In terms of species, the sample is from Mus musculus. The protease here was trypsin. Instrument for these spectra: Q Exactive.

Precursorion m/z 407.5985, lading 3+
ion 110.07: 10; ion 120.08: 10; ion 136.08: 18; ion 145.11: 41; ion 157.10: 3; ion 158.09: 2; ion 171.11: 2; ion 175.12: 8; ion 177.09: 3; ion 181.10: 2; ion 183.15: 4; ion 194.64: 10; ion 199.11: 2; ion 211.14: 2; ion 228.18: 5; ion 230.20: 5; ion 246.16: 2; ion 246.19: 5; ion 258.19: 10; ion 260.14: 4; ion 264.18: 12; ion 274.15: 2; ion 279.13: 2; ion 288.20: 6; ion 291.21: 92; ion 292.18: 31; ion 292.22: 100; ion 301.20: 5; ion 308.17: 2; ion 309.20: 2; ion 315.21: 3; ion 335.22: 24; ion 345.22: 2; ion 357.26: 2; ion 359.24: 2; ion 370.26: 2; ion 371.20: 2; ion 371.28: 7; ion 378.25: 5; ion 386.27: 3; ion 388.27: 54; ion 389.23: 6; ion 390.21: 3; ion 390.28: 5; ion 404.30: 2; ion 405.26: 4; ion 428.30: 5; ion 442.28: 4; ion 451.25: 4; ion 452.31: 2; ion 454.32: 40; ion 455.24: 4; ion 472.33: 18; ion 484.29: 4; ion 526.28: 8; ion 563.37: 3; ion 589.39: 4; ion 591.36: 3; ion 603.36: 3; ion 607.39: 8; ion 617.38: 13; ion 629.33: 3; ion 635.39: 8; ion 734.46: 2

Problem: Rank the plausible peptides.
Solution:
  (+144.10)-ILTYVVPK(+144.10) (0.99)

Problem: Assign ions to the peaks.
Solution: 136.08 -> imm Y; 145.11 -> intact tag; 194.64 -> y2^2; 230.20 -> a1; 258.19 -> b1; 291.21 -> y1; 370.26 -> y2-H2O; 371.28 -> b2; 388.27 -> y2; 454.32 -> b3-H2O; 472.33 -> b3; 607.39 -> a4; 617.38 -> b4-H2O; 635.39 -> b4; 734.46 -> b5

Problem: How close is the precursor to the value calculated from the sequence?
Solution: Theory gives m/z 407.6001; the error is then -3.9 ppm.

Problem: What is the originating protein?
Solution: Maestro heat-like repeat-containing protein family member 2B (Mroh2b, Q7M6Y6), residues 450 to 457.